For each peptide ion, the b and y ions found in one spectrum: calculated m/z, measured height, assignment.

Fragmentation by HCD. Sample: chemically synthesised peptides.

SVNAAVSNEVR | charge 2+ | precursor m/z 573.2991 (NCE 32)
'175.12' '0.53' <y1>; '187.11' '0.58' <b2>; '274.19' '0.11' <y2>; '301.15' '0.42' <b3>; '372.19' '0.21' <b4>; '443.22' '0.20' <b5>; '517.27' '0.10' <y4>; '604.30' '0.86' <y5>
'703.37' '0.89' <y6>; '774.41' '1.00' <y7>; '845.45' '0.36' <y8>; '959.49' '0.76' <y9>

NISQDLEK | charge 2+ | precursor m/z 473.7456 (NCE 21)
'147.11' '0.02' <y1>; '228.13' '0.30' <b2>; '276.16' '0.01' <y2>; '315.17' '0.01' <b3>; '360.18' '0.01' <y6²⁺>; '389.24' '0.01' <y3>; '416.72' '0.04' <y7²⁺>; '504.27' '0.02' <y4>
'558.25' '0.01' <b5>; '632.33' '0.04' <y5>; '671.34' '0.01' <b6>; '719.36' '1.00' <y6>; '800.38' '0.01' <b7>; '832.44' '0.01' <y7>

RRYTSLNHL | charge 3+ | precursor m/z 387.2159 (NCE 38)
'132.10' '0.15' <y1>; '157.11' '0.16' <b2²⁺>; '238.64' '0.02' <b3²⁺>; '269.16' '0.22' <y2>; '289.16' '0.08' <b4²⁺>; '292.16' '0.01' <y5²⁺>; '313.21' '0.05' <b2>; '332.68' '0.55' <b5²⁺>
'383.20' '0.05' <y3>; '389.22' '0.32' <b6²⁺>; '446.24' '1.00' <b7²⁺>; '496.29' '0.01' <y4>; '502.27' '0.01' <y8²⁺>; '514.77' '0.01' <b8²⁺>; '577.32' '0.06' <b4>; '583.32' '0.02' <y5>
'664.35' '0.08' <b5>; '684.37' '0.01' <y6>; '777.44' '0.10' <b6>; '891.48' '0.10' <b7>

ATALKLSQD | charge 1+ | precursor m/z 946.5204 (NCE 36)
'173.09' '0.43' <b2>; '244.13' '1.00' <b3>; '357.21' '0.75' <b4>; '485.31' '0.32' <b5>; '590.31' '0.46' <y5>; '598.39' '0.68' <b6>; '685.42' '0.24' <b7>

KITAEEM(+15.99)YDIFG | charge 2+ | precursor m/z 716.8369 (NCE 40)
'223.11' '1.00' <y2>; '242.19' '0.15' <b2>; '343.23' '0.18' <b3>; '410.20' '0.04' <b7²⁺>; '414.27' '0.10' <b4>; '543.31' '0.23' <b5>; '672.36' '0.33' <b6>; '819.39' '0.21' <b7>
'982.46' '0.04' <b8>; '1097.48' '0.35' <b9>

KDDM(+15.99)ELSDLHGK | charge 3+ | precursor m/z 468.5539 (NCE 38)
'147.11' '0.09' <y1>; '171.10' '0.07' <y3²⁺>; '204.13' '0.42' <y2>; '227.64' '0.07' <y4²⁺>; '244.13' '0.15' <b2>; '253.60' '0.08' <b4²⁺>; '285.16' '0.02' <y5²⁺>; '318.12' '0.06' <b5²⁺>
'328.67' '0.14' <y6²⁺>; '341.19' '1.00' <y3>; '359.16' '0.31' <b3>; '418.18' '0.03' <b7²⁺>; '454.28' '0.49' <y4>; '506.19' '0.31' <b4>; '569.30' '0.32' <y5>; '635.23' '0.58' <b5>
'656.34' '0.91' <y6>; '748.32' '0.04' <b6>; '769.42' '0.12' <y7>; '898.46' '0.03' <y8>; '950.38' '0.03' <b8>

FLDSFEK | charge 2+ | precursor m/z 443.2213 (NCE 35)
'147.11' '0.68' <y1>; '261.16' '0.17' <b2>; '276.16' '0.37' <y2>; '423.22' '0.31' <y3>; '510.26' '0.43' <y4>; '625.28' '1.00' <y5>; '738.37' '0.54' <y6>

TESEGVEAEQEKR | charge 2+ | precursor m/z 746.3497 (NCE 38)
'175.12' '0.34' <y1>; '231.10' '0.88' <b2>; '318.13' '0.27' <b3>; '560.32' '0.22' <y4>; '760.39' '0.60' <y6>; '889.44' '0.80' <y7>; '988.51' '0.44' <y8>; '1045.53' '1.00' <y9>
'1174.57' '0.23' <y10>; '1261.60' '0.64' <y11>

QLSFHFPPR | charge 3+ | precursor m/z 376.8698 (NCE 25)
'175.12' '0.19' <y1>; '185.12' '0.04' <y3²⁺>; '258.65' '0.03' <y4²⁺>; '272.17' '0.15' <y2>; '327.18' '0.41' <y5²⁺>; '369.22' '1.00' <y3>; '400.71' '0.10' <y6²⁺>; '444.23' '0.51' <y7²⁺>
'500.77' '0.11' <y8²⁺>; '516.29' '0.51' <y4>; '653.35' '0.09' <y5>

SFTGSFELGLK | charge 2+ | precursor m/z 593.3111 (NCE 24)
'147.11' '0.17' <y1>; '235.11' '0.83' <b2>; '260.20' '0.03' <y2>; '317.22' '0.11' <y3>; '336.16' '0.26' <b3>; '393.18' '0.03' <b4>; '430.30' '0.06' <y4>; '476.26' '0.42' <y9²⁺>
'549.80' '0.11' <y10²⁺>; '706.41' '0.11' <y6>; '793.45' '0.19' <y7>; '850.47' '0.51' <y8>; '951.51' '1.00' <y9>